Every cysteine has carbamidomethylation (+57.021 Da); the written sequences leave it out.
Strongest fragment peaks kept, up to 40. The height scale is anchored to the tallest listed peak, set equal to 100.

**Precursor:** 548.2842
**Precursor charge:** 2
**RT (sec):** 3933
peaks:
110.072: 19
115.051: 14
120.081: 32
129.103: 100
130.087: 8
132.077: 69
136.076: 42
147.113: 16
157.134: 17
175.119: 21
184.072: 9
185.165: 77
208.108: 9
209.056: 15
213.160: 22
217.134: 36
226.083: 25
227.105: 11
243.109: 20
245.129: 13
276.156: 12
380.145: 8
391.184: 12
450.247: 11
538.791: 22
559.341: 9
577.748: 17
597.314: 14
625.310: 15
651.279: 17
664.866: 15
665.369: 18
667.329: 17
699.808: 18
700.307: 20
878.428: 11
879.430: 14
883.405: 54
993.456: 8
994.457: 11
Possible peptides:
1. LVTDYLDEK (secure)
Modifications: none; Chemical formula: C49H78N10O18; Monoisotopic mass: 1094.5496 Da; Error: +3.9 ppm; Order taken from the database: L1-V2, T3-D4, Y5-L6
Marked peaks:
y1-H2O	129.10
y1-NH3	130.09
imm. Y	136.08
y1	147.11
a2	185.17
b2	213.16
y2	276.16
internal TDY	380.15
y3	391.18
y5	667.33
y7	883.41
Probably co-isolated: NQPFCDGSHFFQR, 3+, precursor 547.24. Ions: y1 175.12, b2 243.11, y3 450.25, y4 597.31, y7 878.43, y8 993.46

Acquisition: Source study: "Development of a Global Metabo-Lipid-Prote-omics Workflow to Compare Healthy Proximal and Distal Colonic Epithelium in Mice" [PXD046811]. organism=Mus musculus. The sample: genotype: wild type; health: healthy. Digestion was done with trypsin. Acquisition details: instrument Q Exactive HF-X, fragmentation HCD.